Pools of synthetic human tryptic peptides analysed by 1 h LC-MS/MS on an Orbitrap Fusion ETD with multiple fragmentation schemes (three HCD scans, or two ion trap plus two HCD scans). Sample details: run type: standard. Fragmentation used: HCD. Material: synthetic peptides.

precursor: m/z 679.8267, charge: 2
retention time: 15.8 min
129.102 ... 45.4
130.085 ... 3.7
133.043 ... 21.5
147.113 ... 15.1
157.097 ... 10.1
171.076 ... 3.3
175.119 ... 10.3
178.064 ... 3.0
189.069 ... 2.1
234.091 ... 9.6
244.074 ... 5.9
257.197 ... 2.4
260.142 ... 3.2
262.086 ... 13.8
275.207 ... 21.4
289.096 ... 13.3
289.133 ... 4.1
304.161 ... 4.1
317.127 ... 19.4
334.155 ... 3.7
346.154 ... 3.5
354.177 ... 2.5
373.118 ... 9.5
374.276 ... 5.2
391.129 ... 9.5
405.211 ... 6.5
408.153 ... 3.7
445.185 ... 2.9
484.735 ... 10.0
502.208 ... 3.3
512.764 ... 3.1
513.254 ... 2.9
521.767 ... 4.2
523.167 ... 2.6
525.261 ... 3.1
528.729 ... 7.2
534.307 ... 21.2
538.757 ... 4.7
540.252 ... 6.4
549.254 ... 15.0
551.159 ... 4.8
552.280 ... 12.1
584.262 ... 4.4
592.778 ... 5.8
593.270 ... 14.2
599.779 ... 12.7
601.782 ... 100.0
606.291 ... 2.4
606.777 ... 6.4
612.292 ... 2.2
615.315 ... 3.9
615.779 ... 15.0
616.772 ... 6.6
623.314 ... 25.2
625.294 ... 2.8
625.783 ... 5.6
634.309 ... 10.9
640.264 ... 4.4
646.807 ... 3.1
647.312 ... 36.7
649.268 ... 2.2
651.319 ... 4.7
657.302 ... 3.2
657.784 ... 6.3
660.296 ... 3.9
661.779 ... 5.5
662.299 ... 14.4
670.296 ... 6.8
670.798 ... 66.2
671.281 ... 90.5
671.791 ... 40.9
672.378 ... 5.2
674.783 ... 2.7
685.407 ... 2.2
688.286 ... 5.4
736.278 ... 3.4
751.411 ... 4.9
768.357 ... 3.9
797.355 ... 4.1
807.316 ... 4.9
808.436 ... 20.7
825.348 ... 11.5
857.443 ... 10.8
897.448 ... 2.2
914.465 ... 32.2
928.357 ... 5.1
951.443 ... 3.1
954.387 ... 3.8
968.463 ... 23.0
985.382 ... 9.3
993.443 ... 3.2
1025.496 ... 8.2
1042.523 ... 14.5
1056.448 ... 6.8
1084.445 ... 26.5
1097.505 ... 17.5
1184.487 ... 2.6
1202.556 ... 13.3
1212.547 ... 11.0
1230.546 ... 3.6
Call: GVC[+57.0215]QGWHC[+57.0215]VKK (confidence 0.99)
Modified residues: carbamidomethylation on C3 and carbamidomethylation on C8
Formula: C58H91N19O15S2
Monoisotopic mass: 1357.6383 Da
Neutral mass: 1357.639 Da
Residues whose order the peaks leave open: none
Matched peaks: a2 129.102, y1-NH3 130.085, imm(C(cam)) 133.043, y1 147.113, b2 157.097, y2-H2O 257.197, y2 275.207, a3 289.133, b3 317.127, y3 374.276, b4 445.185, b5 502.208, y8-NH3++ 513.254, y8++ 521.767, internal HC[+57.0215]VK 525.261, y4 534.307, y9-NH3++ 593.270, y9++ 601.782, b10++ 606.777, y10++ 651.319, a6 660.296, b6 688.286, a7 797.355, b7 825.348, y6 857.443, y7-NH3 897.448, y7 914.465, b8 985.382, y8-NH3 1025.496, y8 1042.523, a9 1056.448, b9 1084.445, y9 1202.556, b10 1212.547
Apparently also in the isolation window: C[+57.0215]TEC[+57.0215]GKAFTER, 2+, precursor 679.80. Ions: y1 175.119, b2 262.086, y2 304.161, b3 391.129, y3 405.211, b4 551.159, y4 552.280, y5 623.314, b6 736.278, y6 751.411, b7 807.316, y7 808.436, b8 954.387, y8 968.463, y9 1097.505